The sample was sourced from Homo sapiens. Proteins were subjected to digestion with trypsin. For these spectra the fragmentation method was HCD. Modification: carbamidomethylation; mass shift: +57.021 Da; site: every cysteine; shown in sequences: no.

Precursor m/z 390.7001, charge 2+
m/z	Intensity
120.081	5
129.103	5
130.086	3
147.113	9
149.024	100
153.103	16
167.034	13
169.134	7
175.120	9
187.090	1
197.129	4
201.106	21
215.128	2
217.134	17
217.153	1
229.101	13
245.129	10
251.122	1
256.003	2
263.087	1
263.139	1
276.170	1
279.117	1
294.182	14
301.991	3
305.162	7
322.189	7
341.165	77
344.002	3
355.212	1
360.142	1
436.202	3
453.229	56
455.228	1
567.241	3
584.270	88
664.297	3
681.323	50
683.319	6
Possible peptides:
- VPMMFR | 0.99
Modifications: none | Monoisotopic mass: 779.3822 Da | Matched intensity: 63% | Bonds covered: 5 of 5 | From protein: Serpin A12 (SERPINA12, Q8IW75) | Organism: Homo sapiens | Neutral mass: 779.386 Da | Stretches of unproven order: none
Fragment ions: y4 = 584.270; y5(2+) = 341.165; y3 = 453.229; y5 = 681.323; int. PM-CO = 201.106; int. PM = 229.101; y1 = 175.120; y2 = 322.189; a2 = 169.134; y2-NH3 = 305.162; imm(F) = 120.081; b2 = 197.129; y3-NH3 = 436.202; y5-NH3 = 664.297; y4-NH3 = 567.241; int. PMM = 360.142; int. MF = 279.117; int. MF-CO = 251.122; int. MM = 263.087